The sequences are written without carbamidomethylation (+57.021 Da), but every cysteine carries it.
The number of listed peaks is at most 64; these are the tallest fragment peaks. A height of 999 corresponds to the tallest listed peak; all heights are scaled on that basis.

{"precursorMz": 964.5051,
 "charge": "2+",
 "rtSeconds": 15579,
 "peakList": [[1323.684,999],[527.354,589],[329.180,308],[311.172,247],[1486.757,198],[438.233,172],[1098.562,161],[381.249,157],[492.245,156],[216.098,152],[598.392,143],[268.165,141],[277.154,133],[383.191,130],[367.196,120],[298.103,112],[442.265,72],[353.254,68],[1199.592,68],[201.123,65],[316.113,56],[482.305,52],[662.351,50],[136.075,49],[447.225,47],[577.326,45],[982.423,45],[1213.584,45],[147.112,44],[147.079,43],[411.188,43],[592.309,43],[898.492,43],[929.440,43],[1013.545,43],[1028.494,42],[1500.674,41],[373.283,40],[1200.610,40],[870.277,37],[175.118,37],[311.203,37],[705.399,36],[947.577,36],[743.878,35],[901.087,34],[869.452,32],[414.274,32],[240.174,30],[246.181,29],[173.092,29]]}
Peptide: ISQLYPNVDESLSPLPR (99%)
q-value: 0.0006
Source protein: B30.2/SPRY domain-containing protein (TRIADDRAFT_24556, B3RV98)
Order not shown by the fragments: I1-S2, P6-D9, E10-S13, P14-P16
Marked peaks:
- y1+, 175.118
- y4+, 482.305
- y8+, 898.492
- y12+, 1323.684
- y12++, 662.351
- y13+, 1486.757
- y13++, 743.878
- b2+, 201.123
- b3+, 329.180
- b4+, 442.265
- b3-H2O+, 311.172
- int(SQ), 216.098
- int(LY), 277.154
- int(SQLY), 492.245
- imm Y, 136.075

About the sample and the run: The sample was obtained from Trichoplax sp. H2. FASP digestion of pooled Trichoplax (10 or 30 animals), 0.8-3 ug peptide, nanoLC 75 cm C18 column with 460 min gradient, Q Exactive Plus. Recorded for this sample: material: whole animals. Protein digestion was performed with trypsin. Fragmentation technique: HCD.